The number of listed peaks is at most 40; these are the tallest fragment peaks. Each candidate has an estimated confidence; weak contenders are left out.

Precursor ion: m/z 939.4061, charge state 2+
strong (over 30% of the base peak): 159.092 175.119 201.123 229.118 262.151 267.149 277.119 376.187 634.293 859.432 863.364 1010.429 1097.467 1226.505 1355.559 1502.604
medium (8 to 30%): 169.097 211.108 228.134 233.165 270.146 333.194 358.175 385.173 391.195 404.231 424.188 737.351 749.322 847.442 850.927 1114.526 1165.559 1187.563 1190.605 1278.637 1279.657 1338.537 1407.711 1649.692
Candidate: EVFFEESFNDGWESR
ID confidence: 99%
Not ruled out: n/a
Modified residues: none; Molecular formula: C85H112N20O29; Error: +3.9 ppm; Bond coverage: 12 of 14
Labelled peaks: imm W = 159.092 | y1+ = 175.119 | a2+ = 201.123 | b2-H2O+ = 211.108 | b2+ = 229.118 | y2+ = 262.151 | FE internal = 277.119 | b3-H2O+ = 358.175 | b3+ = 376.187 | y3+ = 391.195 | FFE internal = 424.188 | y5+ = 634.293 | y6+ = 749.322 | y7+ = 863.364 | y8+ = 1010.429 | y9+ = 1097.467 | y10+ = 1226.505 | y11-NH3+ = 1338.537 | y11+ = 1355.559 | y12+ = 1502.604 | y13+ = 1649.692

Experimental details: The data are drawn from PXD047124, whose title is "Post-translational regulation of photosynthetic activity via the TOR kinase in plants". The sample was prepared from Nicotiana benthamiana. Conditions of this sample: material: leaf; treatment: biotin labelling; time: 30 min; extract: streptavidin enrichment of biotinylated proteins. The protein sample was treated with trypsin for digestion. How were the spectra acquired? On Q Exactive, using HCD.